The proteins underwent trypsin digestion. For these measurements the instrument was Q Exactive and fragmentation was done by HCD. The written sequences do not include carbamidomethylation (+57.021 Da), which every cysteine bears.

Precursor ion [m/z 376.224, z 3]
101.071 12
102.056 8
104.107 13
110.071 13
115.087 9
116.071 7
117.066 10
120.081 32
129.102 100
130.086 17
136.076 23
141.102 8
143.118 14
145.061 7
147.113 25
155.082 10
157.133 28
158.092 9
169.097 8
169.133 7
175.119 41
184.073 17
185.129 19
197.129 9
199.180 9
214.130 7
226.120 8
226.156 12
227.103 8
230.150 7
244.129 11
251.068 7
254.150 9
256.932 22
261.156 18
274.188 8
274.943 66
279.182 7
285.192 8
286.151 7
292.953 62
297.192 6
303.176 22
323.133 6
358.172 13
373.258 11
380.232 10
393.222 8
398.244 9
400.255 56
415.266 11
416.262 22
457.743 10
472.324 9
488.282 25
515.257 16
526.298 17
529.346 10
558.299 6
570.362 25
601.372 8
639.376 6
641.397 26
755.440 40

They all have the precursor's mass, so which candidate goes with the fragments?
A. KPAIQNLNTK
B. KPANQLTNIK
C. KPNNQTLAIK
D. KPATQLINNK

Choice D, KPATQLINNK. Matched ions (b and y): 3 for A, 3 for B, 2 for C and 9 for D.

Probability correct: 99%
Annotated peaks: 129.10 y1-H2O | 147.11 y1 | 488.28 y4 | 261.16 y2 | 526.30 b5 | 130.09 y1-NH3 | 358.17 y3-NH3 | 101.07 imm(Q) | 226.16 b2 | 244.13 y2-NH3 | 380.23 b4-H2O | 398.24 b4 | 601.37 y5 | 279.18 b3-H2O | 639.38 b6 | 297.19 b3